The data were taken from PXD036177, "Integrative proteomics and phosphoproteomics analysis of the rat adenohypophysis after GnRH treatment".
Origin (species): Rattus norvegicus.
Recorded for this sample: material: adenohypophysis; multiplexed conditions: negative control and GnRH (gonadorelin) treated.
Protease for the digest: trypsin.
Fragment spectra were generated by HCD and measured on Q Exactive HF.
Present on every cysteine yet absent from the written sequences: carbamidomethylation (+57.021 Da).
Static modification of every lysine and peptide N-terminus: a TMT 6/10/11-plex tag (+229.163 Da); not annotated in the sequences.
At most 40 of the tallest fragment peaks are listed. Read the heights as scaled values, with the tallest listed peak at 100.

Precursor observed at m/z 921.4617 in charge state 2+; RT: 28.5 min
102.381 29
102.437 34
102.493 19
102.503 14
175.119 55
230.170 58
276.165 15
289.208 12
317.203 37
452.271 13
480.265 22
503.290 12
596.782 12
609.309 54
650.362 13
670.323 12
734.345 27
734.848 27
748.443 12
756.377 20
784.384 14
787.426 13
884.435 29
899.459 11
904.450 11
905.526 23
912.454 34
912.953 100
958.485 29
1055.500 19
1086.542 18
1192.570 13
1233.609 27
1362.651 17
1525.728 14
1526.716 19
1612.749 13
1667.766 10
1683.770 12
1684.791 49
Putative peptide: SYEFQGNHFQVTR, 99%
Molecular formula: C80[13C]4H121N22[15N]O24
Monoisotopic mass: 1840.9059 Da
Intensity explained: 72%
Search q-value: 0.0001
Residues whose order the peaks leave open: G6-N7
Fragment annotation:
* 175.119 = y1
* 230.170 = intact tag
* 276.165 = y2
* 289.208 = a1
* 317.203 = b1
* 452.271 = a2
* 480.265 = b2
* 503.290 = y4
* 596.782 = b8 2+
* 609.309 = b3
* 650.362 = y5
* 670.323 = b9 2+
* 734.345 = b10 2+
* 734.848 = b10 2+ iso1
* 756.377 = b4
* 787.426 = y6
* 884.435 = b5
* 912.454 = precursor-H2O 2+
* 912.953 = precursor-NH3 2+
* 958.485 = y8
* 1055.500 = b7
* 1086.542 = y9
* 1192.570 = b8
* 1233.609 = y10
* 1362.651 = y11
* 1525.728 = y12